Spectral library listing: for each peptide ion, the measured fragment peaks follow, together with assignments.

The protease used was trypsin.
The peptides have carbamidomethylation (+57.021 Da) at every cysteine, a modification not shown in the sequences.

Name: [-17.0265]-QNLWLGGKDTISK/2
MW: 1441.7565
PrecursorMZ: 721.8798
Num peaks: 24
234.141 2 y2
248.143 1
430.257 1 y4-H2O
460.266 2
497.244 11 a4
525.240 11 b4
544.305 2
553.302 3
554.285 1
563.293 1 y5
569.752 1
572.296 1
609.338 2 y11^2
614.828 1
638.324 2 b5
658.764 1
714.312 1
748.414 2 y7
805.438 11 y8
918.490 2
918.524 5 y9
1087.557 3 y10-NH3
1424.733 5
1442.756 100 precursor
Confidence in the match: 99%

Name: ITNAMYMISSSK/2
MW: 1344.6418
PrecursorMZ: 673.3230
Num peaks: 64
230.178 9
237.122 10
284.156 9
287.133 19 int(TNA)
310.959 14
311.164 30
311.172 29 b3-H2O
329.179 23 b3
371.225 8
381.174 7
400.214 46 b4
408.203 30 y4
428.143 11
437.246 14
438.229 11
443.255 12
486.227 11
491.259 8
493.788 7
503.262 9 a5
505.284 8
514.206 9
518.298 8
521.285 43 y5
531.256 9 b5
549.229 13
581.230 11
592.344 8
605.725 8
607.783 11 y11-H2O^2
634.310 16 y6-H2O
649.295 14
652.325 36 y6
655.321 22
656.305 8
660.636 9
664.263 10
665.276 14
666.326 8
677.294 9 b6-NH3
689.314 8
695.262 8
695.321 8
698.389 11
731.337 8
735.411 7
744.435 10
773.413 9
779.857 8
815.392 100 y7
829.411 11
866.431 26
888.417 13
892.416 8
946.440 70 y8
946.468 8
969.523 9
1017.467 44 y9
1131.492 17
1131.526 21 y10
1132.534 26 y10 isotope
1151.526 9
1326.614 45
1346.682 40
Confidence in the match: 99%

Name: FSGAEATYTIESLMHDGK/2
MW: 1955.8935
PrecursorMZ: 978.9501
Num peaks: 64
259.109 2
274.118 3 b3-H2O
293.121 2
310.099 1
348.146 2
364.164 2
375.160 2
385.127 1
389.182 1
411.177 2
416.193 2
421.680 2
429.173 1
435.180 2
435.194 1
438.211 2 y4-H2O
454.189 2
456.213 9 y4
464.207 4 a5
492.203 10 b5
500.211 2
518.217 2
535.243 2 a6
546.231 2
556.770 1 y10-H2O^2
557.237 1
563.241 7 b6
584.888 2
585.279 1
587.251 7 y5
590.282 2
647.273 3
662.267 1
664.288 6 b7
689.826 1
700.344 2 y6
772.354 2
787.371 7 y7
793.363 2
799.353 2 a8
799.877 1
809.342 5 b8-H2O
827.349 2 b8
829.004 1
853.407 2 y16-NH3^2
861.904 3 y16^2
872.592 2
906.407 2
916.419 2 y8
917.388 1
918.427 3
926.460 2
928.402 4 b9
970.947 1
1029.494 2 y9
1029.523 2
1032.511 1
1100.508 2
1123.094 2
1130.516 2
1130.550 2 y10
1920.878 5
1956.894 100 precursor
1958.979 3
Confidence in the match: 99%